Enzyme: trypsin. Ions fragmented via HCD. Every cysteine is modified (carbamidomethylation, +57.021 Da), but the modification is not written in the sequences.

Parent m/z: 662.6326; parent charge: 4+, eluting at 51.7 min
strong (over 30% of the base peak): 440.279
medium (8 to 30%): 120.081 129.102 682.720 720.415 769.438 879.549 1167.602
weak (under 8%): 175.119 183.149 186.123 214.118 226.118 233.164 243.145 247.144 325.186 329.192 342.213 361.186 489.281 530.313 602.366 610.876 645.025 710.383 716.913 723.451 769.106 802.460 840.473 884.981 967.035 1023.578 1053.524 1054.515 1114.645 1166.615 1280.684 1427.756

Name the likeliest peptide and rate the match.
KNVFIIGATN(+0.98)RPDIIDPAILRPGR, 0.90

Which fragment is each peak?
[(120.081, "imm F"), (175.119, "y1"), (186.123, "NV-CO internal"), (214.118, "NV internal"), (226.118, "b2-NH3"), (243.145, "b2"), (247.144, "VF internal"), (325.186, "b3-NH3"), (329.192, "y3"), (342.213, "b3"), (361.186, "NVF internal"), (440.279, "y8 2+"), (489.281, "b4"), (530.313, "y14 3+"), (602.366, "b5"), (610.876, "y11 2+"), (645.025, "y18 3+"), (682.720, "y19 3+"), (716.913, "y13 2+"), (720.415, "y20 3+"), (769.438, "y21 3+"), (802.460, "y22 3+"), (840.473, "y23 3+"), (879.549, "y8"), (884.981, "b16 2+"), (967.035, "y18 2+"), (1023.578, "y19 2+"), (1427.756, "b13")]

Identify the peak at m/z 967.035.
m/z 967.035 represents y18 2+, namely the last 18 residues (GATNRPDIIDPAILRPGR), charge 2+.

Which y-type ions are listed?
y1, y3, y8, y11, y13, y14, y18, y19, y20, y21, y22 and y23.

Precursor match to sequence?
The error is +1.6 ppm, given a calculated m/z of 662.6315.

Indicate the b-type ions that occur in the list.
b2, b3, b4, b5, b13 and b16.